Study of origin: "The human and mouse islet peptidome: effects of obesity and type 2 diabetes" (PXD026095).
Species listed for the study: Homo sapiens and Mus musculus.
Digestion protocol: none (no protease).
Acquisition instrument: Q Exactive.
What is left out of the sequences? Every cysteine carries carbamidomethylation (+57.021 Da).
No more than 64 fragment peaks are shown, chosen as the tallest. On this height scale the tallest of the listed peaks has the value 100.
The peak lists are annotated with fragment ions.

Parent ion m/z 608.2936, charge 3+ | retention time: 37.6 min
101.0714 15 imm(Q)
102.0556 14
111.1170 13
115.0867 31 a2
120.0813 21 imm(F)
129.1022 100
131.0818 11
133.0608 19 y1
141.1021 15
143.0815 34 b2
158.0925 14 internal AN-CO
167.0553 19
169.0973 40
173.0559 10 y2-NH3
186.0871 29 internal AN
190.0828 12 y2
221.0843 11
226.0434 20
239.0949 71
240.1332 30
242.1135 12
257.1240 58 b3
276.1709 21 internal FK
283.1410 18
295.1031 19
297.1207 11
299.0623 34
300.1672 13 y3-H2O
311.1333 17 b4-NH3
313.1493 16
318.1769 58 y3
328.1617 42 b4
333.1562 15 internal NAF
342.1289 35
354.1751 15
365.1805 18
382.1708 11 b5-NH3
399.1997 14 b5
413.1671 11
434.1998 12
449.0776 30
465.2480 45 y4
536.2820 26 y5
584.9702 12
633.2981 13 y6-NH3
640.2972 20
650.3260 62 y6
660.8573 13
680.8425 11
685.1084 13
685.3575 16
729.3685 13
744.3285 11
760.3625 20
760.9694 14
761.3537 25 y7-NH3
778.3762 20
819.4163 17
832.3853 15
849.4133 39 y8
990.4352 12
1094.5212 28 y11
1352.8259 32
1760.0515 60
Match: AANAASTAASSAAQNAFKGN 99%
Modifications: none | Calculated mass: 1821.8606 Da | Mass error: -0.9 ppm | Share of listed intensity explained: 43% | Backbone bonds with an ion: 12 of 19 | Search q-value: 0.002 | Protein: Secretory carrier-associated membrane protein 1 (SCAMP1, O15126) | Residues: 317-336 | Neutral mass: 1821.859 Da